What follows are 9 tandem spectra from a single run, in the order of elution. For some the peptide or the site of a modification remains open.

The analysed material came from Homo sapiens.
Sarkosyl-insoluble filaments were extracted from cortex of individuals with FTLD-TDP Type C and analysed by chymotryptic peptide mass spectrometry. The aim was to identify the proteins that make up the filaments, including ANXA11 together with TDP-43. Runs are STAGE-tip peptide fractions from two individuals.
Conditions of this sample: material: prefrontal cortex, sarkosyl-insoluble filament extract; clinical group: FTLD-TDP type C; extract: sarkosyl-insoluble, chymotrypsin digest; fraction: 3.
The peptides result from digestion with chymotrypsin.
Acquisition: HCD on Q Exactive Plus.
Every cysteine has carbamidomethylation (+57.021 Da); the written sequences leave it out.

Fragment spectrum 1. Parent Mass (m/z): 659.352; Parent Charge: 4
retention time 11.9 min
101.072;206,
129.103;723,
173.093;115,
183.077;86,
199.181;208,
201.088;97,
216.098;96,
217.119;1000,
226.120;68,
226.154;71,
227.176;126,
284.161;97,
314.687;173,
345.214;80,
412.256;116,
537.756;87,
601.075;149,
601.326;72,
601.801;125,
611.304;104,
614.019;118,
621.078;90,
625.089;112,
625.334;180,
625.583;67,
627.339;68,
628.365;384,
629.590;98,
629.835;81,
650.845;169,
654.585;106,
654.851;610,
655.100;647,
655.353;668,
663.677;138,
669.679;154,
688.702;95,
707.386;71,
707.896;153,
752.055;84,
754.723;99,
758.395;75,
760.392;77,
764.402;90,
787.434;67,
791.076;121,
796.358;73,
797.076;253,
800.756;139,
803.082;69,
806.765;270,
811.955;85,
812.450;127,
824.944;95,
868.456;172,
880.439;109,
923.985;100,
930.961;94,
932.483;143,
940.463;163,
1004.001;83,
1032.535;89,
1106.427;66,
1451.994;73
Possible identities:
1. EAADKGHSPAQKPKTSSGTKPSVKPT (prob. 90%)
Protein's organism: Homo sapiens
Peak identities:
ion	m/z
y2	217.119
prec-NH3^4 M+1	655.353
prec-NH3^4	655.100
prec-H2O^4	654.851
y6	628.365
b24^3	806.765
Q immonium	101.072
y6^2	314.687
b20^3	669.679
y14^2	707.896
b12-H2O^2	601.801
internal KPSV	412.256
a2	173.093
b18-H2O^2	880.439
internal PSV	284.161
b2	201.088
b19-H2O^2	930.961
b11-H2O^2	537.756
b2-H2O	183.077
b20^2	1004.001
y3	345.214
b8	796.358
y21^3	707.386
internal KP	226.154

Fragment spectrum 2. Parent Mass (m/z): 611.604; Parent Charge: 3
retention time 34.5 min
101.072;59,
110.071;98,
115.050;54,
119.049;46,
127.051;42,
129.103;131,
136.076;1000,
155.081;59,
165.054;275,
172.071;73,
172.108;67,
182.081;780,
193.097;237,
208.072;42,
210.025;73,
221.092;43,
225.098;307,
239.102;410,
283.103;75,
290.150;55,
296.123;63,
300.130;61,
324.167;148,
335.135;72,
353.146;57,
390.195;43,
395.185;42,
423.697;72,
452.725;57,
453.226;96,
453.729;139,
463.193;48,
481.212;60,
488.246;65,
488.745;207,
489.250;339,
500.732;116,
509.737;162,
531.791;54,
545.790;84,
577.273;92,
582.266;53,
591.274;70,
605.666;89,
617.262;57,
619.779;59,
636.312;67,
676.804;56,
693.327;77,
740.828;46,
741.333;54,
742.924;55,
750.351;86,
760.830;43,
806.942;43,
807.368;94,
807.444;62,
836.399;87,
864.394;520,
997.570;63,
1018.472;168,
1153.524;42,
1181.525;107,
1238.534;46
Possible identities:
1. SSR(me2)GGYGGGGPGYGNQGGGY (prob. 80%)
Peak identities:
ion	m/z
Y immonium	136.076
y1	182.081
b10	864.394
y2	239.102
b12	1018.472
b12^2	509.737
b12-H2O^2	500.732
b13	1181.525
b9	807.368
a10	836.399
b8	750.351
b7	693.327
internal GN	172.071
y4-H2O	335.135
b10-H2O^2	423.697
b13^2	591.274
b6	636.312
y3	296.123
internal GNQ	300.130
y5	481.212
internal GP	155.081
b14^2	619.779
Q immonium	101.072
y4	353.146
internal PGYGNQ	617.262
b15^2	676.804
internal GG	115.050
b16^2 M+1	741.333
b13-H2O^2	582.266
internal YGNQ	463.193
b14	1238.534
b16^2	740.828
y2-H2O	221.092
b17-NH3^2	760.830
b9-H2O^2	395.185

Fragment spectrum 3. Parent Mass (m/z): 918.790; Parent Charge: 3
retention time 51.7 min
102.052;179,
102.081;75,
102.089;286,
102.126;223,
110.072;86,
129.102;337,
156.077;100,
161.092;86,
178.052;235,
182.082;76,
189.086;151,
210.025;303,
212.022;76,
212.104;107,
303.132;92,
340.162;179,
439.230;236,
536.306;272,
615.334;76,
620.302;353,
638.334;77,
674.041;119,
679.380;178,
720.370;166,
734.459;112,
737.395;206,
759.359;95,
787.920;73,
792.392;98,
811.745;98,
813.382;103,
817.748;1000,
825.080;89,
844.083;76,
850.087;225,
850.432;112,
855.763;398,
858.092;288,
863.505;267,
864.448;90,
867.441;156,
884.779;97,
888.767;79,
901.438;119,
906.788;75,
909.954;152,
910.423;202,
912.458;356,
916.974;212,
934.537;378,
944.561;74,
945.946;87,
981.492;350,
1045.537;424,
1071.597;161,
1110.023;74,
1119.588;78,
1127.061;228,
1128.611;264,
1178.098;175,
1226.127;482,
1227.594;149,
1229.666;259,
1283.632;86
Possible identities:
1. TSNPTYKEVCSEKTGHAEVVRVVY at M+1 (prob. 99%)
Protein's organism: Homo sapiens
Peak identities:
ion	m/z
y21^3	817.748
y21^2	1226.127
y18^2	1045.537
y22^3	855.763
y8	934.537
prec-H2O^3	912.458
y17^2	981.492
y9^2	536.306
y7	863.505
y10	1128.611
y11	1229.666
y19^2	1127.061
y16^2	916.974
b16^2	910.423
y12^2	679.380
y9	1071.597
y15^2	867.441
b2	189.086
y6	734.459
internal NP	212.104
b14^2	813.382
b7	792.392
y23^3	884.779
b3	303.132
b17^2	945.946
H immonium	110.072
a2	161.092
y1	182.082
y11^2	615.334

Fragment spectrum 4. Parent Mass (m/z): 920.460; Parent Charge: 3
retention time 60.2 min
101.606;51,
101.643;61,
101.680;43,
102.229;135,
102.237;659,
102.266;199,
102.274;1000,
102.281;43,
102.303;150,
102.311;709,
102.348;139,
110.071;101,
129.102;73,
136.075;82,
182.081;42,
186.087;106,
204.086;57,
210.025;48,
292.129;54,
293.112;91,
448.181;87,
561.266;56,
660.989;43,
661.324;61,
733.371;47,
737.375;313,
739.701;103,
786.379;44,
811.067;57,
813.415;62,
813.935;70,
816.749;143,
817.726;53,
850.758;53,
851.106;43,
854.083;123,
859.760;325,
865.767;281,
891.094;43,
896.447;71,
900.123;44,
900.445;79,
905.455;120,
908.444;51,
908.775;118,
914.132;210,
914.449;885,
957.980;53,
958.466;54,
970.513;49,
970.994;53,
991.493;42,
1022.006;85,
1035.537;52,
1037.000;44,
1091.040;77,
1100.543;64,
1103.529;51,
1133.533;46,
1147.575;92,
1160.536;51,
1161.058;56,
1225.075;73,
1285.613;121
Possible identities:
1. ANLNEQAARSTEAIRASREEIHEY at M+1 (prob. 90%)
Protein's organism: Homo sapiens
Peak identities:
ion	m/z
prec-NH3^3	914.449
y12^2	737.375
b12	1285.613
b2	186.087
H immonium	110.071
b21-NH3^2	1147.575
y2-H2O	293.112
y3	448.181
Y immonium	136.075
b20-NH3^2	1091.040
y23^3	896.447
y19-NH3^2	1100.543
b15^2	813.415
y4	561.266
b18^2	970.513
y1	182.081

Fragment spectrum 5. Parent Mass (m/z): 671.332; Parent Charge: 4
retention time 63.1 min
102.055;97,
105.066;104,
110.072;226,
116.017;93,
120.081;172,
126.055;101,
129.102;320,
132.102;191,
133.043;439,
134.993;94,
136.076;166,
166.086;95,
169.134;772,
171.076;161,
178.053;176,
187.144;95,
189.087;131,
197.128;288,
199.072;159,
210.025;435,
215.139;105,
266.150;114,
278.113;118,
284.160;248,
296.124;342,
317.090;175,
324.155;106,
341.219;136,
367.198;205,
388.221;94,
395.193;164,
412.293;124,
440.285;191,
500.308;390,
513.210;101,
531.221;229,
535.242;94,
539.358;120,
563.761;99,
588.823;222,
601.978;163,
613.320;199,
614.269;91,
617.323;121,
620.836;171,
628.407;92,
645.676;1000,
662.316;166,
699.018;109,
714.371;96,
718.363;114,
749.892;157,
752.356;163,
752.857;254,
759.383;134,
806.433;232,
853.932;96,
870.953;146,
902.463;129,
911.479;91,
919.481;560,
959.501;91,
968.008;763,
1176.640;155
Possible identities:
1. ESPVSSCPPELANHPDAQHKPGTIL at M+1 (prob. 90%)
Protein's organism: Homo sapiens
Peak identities:
ion	m/z
y18^3	645.676
internal PV-CO	169.134
y18^2	968.008
y17^2	919.481
C(cam) immonium	133.043
y5	500.308
b3-H2O	296.124
internal PV	197.128
internal SPV	284.160
y15^2	806.433
internal PVSSC	531.221
H immonium	110.072
y11^2	588.823
y17^3	613.320
y1	132.102
b4-H2O	395.193
b2-H2O	199.072
y14^2	749.892
y11	1176.640
y16^2	870.953
a2	189.087
internal SPV-H2O	266.150
y19^3	699.018
internal PPE	324.155
internal TI	215.139
a1	102.055
y13^2	714.371
internal TI-CO	187.144
y6	628.407
y18-NH3^2	959.501

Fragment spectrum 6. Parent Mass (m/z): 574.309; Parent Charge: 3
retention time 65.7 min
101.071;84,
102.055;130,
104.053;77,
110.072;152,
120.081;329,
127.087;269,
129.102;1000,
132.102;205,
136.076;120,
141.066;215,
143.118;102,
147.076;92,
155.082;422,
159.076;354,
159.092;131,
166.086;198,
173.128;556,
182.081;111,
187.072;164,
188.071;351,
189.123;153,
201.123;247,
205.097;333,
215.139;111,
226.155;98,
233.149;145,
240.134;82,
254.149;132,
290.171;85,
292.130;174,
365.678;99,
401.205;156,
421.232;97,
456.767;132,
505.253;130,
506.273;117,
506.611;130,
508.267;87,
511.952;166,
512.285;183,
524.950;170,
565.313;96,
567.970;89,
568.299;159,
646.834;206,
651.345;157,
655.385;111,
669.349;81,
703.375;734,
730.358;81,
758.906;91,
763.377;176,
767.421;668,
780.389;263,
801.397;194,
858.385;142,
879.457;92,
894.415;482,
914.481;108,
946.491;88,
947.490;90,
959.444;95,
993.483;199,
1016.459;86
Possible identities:
1. GEKLREQVEERLSF at M+1 (prob. 99%)
Protein's organism: Homo sapiens
Peak identities:
ion	m/z
y11^2	703.375
y12^2	767.421
a2	159.076
F immonium	120.081
y6	780.389
y10^2	646.834
y1	166.086
y12^3 M+1	512.285
y12^3	511.952
b2	187.072
prec-NH3^3	568.299
y5	651.345
E immonium	102.055
b7^2	421.232
y7	879.457
y12-NH3^2	758.906
prec-H2O^3	567.970
Q immonium	101.071
b11-NH3^2	669.349

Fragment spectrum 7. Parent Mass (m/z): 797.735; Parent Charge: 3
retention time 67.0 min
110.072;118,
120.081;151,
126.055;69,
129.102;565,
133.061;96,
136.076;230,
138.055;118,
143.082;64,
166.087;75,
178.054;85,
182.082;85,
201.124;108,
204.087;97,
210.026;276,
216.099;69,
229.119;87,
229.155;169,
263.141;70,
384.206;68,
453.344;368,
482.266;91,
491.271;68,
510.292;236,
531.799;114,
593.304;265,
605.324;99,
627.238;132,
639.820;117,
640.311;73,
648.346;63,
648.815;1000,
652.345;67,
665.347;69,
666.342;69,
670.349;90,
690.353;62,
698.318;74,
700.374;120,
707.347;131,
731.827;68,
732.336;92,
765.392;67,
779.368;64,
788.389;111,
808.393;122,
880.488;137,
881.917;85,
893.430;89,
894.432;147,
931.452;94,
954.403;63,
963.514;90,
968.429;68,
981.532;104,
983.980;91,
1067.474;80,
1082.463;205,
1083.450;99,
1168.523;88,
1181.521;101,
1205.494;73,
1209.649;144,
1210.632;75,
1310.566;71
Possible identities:
1. LRPSESPITVEVNCTNPGTRY at M+1 (prob. 99%)
Protein's organism: Homo sapiens
Peak identities:
ion	m/z
y5	593.304
Y immonium	136.076
y9	1082.463
b11	1209.649
b8	880.488
y6	707.347
y7	808.393
b10-H2O^2	531.799
b9	981.532
y10	1181.521
b11^2	605.324
b9-H2O^2	482.266
b9-H2O	963.514
b6	670.349
y1	182.082
y11	1310.566
y8	968.429
b9^2	491.271
b7^2	384.206
b6-H2O	652.345

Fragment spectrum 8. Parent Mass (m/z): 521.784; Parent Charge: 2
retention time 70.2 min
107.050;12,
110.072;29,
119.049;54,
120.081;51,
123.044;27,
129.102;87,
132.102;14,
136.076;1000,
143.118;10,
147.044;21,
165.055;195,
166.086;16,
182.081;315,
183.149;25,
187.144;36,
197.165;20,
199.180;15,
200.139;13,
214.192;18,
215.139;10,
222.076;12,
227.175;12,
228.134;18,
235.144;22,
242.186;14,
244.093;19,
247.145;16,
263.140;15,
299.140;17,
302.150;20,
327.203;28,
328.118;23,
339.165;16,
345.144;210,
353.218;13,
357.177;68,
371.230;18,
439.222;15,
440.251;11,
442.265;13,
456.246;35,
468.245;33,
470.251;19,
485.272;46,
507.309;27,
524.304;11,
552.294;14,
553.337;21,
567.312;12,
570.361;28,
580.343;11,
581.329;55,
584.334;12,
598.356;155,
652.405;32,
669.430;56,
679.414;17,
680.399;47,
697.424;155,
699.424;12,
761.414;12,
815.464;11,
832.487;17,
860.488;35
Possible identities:
1. KLENLVYY at M+1 (prob. 99%)
Protein's organism: Homo sapiens
Peak identities:
ion	m/z
Y immonium	136.076
y1	182.081
y2	345.144
b5	598.356
b6	697.424
internal LEN	357.177
a6	669.430
b5-NH3	581.329
b6-NH3	680.399
b4	485.272
internal ENLV	456.246
b7	860.488
b4-NH3	468.245
a5	570.361
internal NLV	327.203
internal VY-CO	235.144
internal EN	244.093
internal NL	228.134
b3	371.230
a2	214.192
b6-H2O	679.414
a7	832.487
internal LEN-H2O	339.165
internal VY	263.140
b2	242.186
b3-H2O	353.218
internal NL-CO	200.139
b5-H2O	580.343

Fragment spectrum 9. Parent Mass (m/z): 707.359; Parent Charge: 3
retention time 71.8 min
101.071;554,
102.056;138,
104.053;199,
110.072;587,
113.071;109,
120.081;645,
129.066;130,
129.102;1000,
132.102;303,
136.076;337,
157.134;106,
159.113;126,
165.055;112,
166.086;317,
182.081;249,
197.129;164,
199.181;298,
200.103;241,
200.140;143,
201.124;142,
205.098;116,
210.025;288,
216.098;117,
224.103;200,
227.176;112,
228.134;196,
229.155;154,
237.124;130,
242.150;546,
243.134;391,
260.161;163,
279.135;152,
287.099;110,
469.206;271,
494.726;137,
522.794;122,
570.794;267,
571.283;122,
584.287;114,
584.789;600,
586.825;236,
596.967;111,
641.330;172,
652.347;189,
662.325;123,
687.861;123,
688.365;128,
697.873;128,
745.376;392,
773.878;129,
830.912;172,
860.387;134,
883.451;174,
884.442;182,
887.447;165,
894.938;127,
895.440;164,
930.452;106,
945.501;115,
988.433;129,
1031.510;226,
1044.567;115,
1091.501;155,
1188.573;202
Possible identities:
1. FNKKENALVQMADGNQAQL at M+1 (prob. 99%)
Protein's organism: Homo sapiens
Peak identities:
ion	m/z
F immonium	120.081
Q immonium	101.071
y2-H2O	242.150
b13^2	745.376
y2-NH3	243.134
y1	132.102
b10^2	586.825
M immonium	104.053
b11^2	652.347
b15^2	830.912
b16^2 M+1	895.440
y2	260.161
E immonium	102.056
b14^2	773.878
b12^2 M+1	688.365
b16^2	894.938
b12^2	687.861
b9^2	522.794
b8	945.501
b9	1044.567
internal DGN	287.099
b17^2	930.452